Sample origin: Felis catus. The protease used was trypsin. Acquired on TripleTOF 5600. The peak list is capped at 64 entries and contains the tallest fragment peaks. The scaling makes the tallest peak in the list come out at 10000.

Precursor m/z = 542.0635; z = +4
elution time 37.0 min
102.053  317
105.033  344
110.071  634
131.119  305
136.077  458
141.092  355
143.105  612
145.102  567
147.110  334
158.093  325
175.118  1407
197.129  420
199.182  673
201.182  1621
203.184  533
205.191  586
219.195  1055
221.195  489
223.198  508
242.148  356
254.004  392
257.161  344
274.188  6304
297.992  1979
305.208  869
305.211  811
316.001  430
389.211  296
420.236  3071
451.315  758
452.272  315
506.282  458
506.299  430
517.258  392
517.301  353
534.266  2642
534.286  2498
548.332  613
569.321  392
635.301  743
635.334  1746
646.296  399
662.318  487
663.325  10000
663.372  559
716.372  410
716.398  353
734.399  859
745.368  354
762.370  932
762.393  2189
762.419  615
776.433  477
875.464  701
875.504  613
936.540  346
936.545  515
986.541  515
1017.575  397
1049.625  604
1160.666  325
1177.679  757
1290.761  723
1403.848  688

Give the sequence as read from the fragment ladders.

The precursor at m/z 542.0635 with charge 4+ has a neutral mass of 2164.225 Da.

y ladder from the C-terminus, baseline water + proton = 19.018:
y1 175.118: +156.100 = R
y2 274.188: +99.070 = V
y3 389.211: +115.023 = D
y5 936.540: +547.329 = a gap consistent with D + K(+304.21)
y6 1049.625: +113.085 = L/I
y7 1177.679: +128.054 = Q
y8 1290.761: +113.082 = L/I
y9 1403.848: +113.087 = L/I
The last y ion falls 761.38 short of MH+, which corresponds to a gap that this step does not resolve

In the b series, reading runs from the N-terminus and begins at a proton (1.007):
b1 420.236: +419.229 = D with the terminal +304.21
b2 534.286: +114.050 = N
b3 663.325: +129.039 = E
b4 762.393: +99.068 = V
b5 875.464: +113.071 = L/I

These singly charged ions give only part of the sequence: [+304.2054]-DNEVLLQL<547.329>DVR. Any L could be I.

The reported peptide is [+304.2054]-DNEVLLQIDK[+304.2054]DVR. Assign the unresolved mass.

547.329 Da is DK[+304.2054], whose residues add up to 547.327.
The peptide's calculated mass is 2164.231 Da.

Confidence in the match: secure, 99%
Assigned peaks:
m/z 663.325: b3
m/z 274.188: y2
m/z 420.236: b1
m/z 534.286: b2
m/z 762.393: b4
m/z 635.334: a3
m/z 175.118: y1
m/z 734.399: a4
m/z 305.211: intact tag
m/z 1177.679: y7
m/z 1290.761: y8
m/z 875.464: b5
m/z 1403.848: y9
m/z 548.332: DK[+304.2054] internal
m/z 1049.625: y6
m/z 506.282: a2
m/z 646.296: b3-NH3
m/z 517.258: b2-NH3
m/z 242.148: LQ internal
m/z 745.368: b4-NH3
m/z 936.540: y5
m/z 257.161: y2-NH3
m/z 158.093: y1-NH3
m/z 1160.666: y7-NH3
m/z 102.053: E immonium
m/z 389.211: y3